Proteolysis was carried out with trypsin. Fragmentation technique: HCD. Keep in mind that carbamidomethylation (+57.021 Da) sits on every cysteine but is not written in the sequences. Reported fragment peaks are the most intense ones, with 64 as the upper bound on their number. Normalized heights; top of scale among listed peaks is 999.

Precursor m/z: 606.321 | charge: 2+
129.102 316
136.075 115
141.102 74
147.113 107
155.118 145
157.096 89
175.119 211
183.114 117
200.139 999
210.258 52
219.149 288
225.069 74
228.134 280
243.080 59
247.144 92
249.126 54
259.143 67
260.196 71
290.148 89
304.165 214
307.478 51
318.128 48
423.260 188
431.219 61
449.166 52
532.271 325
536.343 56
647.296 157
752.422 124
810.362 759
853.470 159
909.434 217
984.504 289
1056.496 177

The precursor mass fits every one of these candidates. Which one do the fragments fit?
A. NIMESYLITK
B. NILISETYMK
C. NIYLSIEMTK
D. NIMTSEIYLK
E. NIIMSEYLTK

NIMTSEIYLK, candidate D.

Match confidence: high, 99%
Marked peaks:
m/z 129.102: y1-H2O
m/z 136.075: Imm-Y
m/z 147.113: y1
m/z 200.139: a2
m/z 228.134: b2
m/z 260.196: y2
m/z 318.128: internal-TSE
m/z 423.260: y3
m/z 449.166: internal-MTSE
m/z 536.343: y4
m/z 752.422: y6
m/z 853.470: y7
m/z 984.504: y8
Further peaks fit a co-eluting peptide: GVFVYDIEDR [z=2] - b2 157.096, y1 175.119, y2 290.148, b3 304.165, y4 532.271, y5 647.296, y6 810.362, y7 909.434, y8 1056.496